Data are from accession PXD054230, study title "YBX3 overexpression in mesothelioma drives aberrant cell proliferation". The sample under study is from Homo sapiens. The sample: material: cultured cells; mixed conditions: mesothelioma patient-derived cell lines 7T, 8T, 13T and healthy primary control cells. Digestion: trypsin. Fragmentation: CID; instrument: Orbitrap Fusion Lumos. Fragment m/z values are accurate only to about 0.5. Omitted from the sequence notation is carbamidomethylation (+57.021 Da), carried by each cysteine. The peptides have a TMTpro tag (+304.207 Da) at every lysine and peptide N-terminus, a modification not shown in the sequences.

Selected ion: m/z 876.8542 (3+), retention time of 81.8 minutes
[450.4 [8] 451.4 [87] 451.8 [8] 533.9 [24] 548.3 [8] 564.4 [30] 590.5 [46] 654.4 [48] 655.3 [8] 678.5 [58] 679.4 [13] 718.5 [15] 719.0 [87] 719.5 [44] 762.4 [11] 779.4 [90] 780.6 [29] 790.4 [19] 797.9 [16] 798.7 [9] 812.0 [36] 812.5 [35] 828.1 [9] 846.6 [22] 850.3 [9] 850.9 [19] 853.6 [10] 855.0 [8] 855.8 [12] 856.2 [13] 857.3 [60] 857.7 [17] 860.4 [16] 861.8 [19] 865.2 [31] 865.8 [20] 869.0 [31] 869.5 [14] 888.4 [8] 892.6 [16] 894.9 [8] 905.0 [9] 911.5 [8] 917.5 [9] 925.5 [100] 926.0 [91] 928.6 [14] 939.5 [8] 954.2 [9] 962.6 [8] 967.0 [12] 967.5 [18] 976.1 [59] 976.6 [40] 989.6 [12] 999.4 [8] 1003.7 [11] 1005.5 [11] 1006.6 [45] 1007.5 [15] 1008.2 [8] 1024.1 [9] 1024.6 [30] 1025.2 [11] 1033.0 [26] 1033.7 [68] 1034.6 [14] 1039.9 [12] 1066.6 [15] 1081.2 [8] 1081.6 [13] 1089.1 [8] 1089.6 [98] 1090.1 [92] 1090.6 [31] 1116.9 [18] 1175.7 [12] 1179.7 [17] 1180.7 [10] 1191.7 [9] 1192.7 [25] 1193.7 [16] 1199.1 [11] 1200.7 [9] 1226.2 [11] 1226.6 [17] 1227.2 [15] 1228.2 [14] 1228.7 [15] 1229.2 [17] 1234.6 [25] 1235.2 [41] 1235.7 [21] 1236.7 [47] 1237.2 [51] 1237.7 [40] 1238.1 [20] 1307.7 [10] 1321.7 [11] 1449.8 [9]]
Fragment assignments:
451.4,y(1) +K
564.4,y(2) +I
678.5,y(3) +N
779.4,y(4) +T
892.6,y(5) +L
1006.6,y(6) +N
1192.7,y(7) +W
1321.7,y(8) +E
1449.8,y(9) +Q
967.5,b(3) +TKE
1066.6,b(4) +V
533.9,b(4)++
1179.7,b(5) +I
590.5,b(5)++
1307.7,b(6) +Q
654.4,b(6)++
719.0,b(7)++ +E
812.0,b(8)++ +W
869.0,b(9)++ +N
925.5,b(10)++ +L
976.1,b(11)++ +T
1033.0,b(12)++ +N
1089.6,b(13)++ +I
989.6,y(6)-NH3
939.5,a(3)
679.4,y(3) isotope
780.6,y(4) isotope
1007.5,y(6) isotope
1180.7,b(5) isotope
1193.7,y(7) isotope
Possible identities:
1) TKEVIQEWNLTNIK: 99%
Mods: only the fixed ones
Formula: C101[13C]21H201N23[15N]6O33
Calculated monoisotopic mass: 2627.5468 Da
Error: -2.3 ppm
Share of listed intensity explained: 44%
Cleavages seen: 11 of 13
Source protein: Talin-1 (TLN1, Q9Y490)
Position in protein: 344-357
Species: Homo sapiens
Precursor neutral mass: 2627.541 Da
Order taken from the database: T1-E3